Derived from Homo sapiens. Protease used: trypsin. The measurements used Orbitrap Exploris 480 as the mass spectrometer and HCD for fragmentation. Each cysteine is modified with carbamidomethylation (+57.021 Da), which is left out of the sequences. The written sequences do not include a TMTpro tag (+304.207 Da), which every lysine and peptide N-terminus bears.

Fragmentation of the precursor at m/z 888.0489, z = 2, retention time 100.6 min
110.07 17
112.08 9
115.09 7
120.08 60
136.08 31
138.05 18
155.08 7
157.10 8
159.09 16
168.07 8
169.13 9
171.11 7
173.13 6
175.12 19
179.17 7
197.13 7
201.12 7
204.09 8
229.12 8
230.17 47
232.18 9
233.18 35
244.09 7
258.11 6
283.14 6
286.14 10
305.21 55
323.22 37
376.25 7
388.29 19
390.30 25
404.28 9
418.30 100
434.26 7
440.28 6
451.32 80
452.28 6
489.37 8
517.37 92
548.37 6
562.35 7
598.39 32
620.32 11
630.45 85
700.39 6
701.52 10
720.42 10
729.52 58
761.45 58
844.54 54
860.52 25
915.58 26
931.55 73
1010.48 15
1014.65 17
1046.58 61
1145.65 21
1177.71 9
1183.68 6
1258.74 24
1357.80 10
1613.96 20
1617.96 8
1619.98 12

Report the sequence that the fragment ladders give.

Precursor m/z 888.0489 at 2+ works out to 1774.083 Da neutral mass.

The y ladder begins at 19.018 (water plus a proton) and is read from the C-terminus:
y1 451.32: +432.30 = K(+304.21)
y2 598.39: +147.07 = F
y3 761.45: +163.06 = Y
y4 860.52: +99.07 = V
y5 931.55: +71.03 = A
y6 1046.58: +115.03 = tentatively D
y7 1145.65: +99.07 = V
y8 1258.74: +113.09 = L/I
y9 1357.80: +99.06 = V
Final y -> MH+: 417.29 = L/I with the terminal +304.21

From a start of one proton (1.007), the b ions read from the N-terminal end:
b1 418.30: +417.29 = L/I with the terminal +304.21
b2 517.37: +99.07 = V
b3 630.45: +113.08 = L/I
b4 729.52: +99.07 = V
b5 844.54: +115.02 = tentatively D
b6 915.58: +71.04 = A
b7 1014.65: +99.07 = V
b8 1177.71: +163.06 = Y
Last b ion to whole peptide (MH+, less water): 579.37 = a gap that may be F + K(+304.21) (this step gives no order)

From these steps alone: LVLV[115.02 Da]AVYFK. L stands for leucine or isoleucine, which have the same mass.

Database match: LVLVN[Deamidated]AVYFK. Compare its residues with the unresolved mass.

115.02: N[Deamidated], 115.027 by calculation
Its calculated mass is 1774.089 Da, and the precursor gives 1774.083.

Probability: 0.99
Assigned peaks:
mz,ion
120.08,imm F
136.08,imm Y
171.11,int. AV
286.14,int. VN[Deamidated]A
305.21,tag ion
390.30,a1
418.30,b1
451.32,y1
489.37,a2
517.37,b2
598.39,y2
630.45,b3
701.52,a4
729.52,b4
761.45,y3
844.54,b5
860.52,y4
915.58,b6
931.55,y5
1014.65,b7
1046.58,y6
1145.65,y7
1177.71,b8
1258.74,y8
1357.80,y9